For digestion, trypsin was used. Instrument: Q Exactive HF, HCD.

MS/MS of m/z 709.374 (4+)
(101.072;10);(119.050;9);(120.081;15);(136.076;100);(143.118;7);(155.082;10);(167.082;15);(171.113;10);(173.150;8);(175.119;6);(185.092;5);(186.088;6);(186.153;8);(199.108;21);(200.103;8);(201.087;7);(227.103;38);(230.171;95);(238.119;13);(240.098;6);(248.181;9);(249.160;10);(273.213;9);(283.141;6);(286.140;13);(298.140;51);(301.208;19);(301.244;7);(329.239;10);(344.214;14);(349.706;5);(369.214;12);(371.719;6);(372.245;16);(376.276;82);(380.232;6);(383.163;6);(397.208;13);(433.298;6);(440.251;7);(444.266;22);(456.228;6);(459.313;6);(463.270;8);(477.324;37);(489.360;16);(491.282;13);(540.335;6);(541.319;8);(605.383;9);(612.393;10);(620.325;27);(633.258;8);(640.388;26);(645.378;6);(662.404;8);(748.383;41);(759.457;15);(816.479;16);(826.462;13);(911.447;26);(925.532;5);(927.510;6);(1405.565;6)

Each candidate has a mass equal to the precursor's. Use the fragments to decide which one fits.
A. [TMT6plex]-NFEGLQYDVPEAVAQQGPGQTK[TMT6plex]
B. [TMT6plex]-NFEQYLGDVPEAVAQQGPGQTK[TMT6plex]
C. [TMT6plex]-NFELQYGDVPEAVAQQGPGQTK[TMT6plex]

B: [TMT6plex]-NFEQYLGDVPEAVAQQGPGQTK[TMT6plex]. How many b and y ions does each candidate match? 10 for A, 12 for B and 10 for C.

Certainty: almost certain
Annotated peaks: 101.072 = immonium Q | 120.081 = immonium F | 136.076 = immonium Y | 143.118 = internal LG-CO | 155.082 = internal GP | 171.113 = internal LG | 186.088 = internal QG | 199.108 = internal PE-CO | 200.103 = internal AQ | 201.087 = internal EA | 227.103 = internal PE | 230.171 = cleaved tag | 283.141 = internal QGP | 286.140 = internal LGD | 298.140 = internal PEA | 344.214 = b1 | 371.719 = y5-NH3++ | 376.276 = y1 | 380.232 = y5++ | 397.208 = internal VPEA | 459.313 = y2-H2O | 477.324 = y2 | 491.282 = b2 | 605.383 = y3 | 620.325 = b3 | 645.378 = y4-NH3 | 662.404 = y4 | 748.383 = b4 | 759.457 = y5 | 816.479 = y6 | 911.447 = b5 | 927.510 = y7-NH3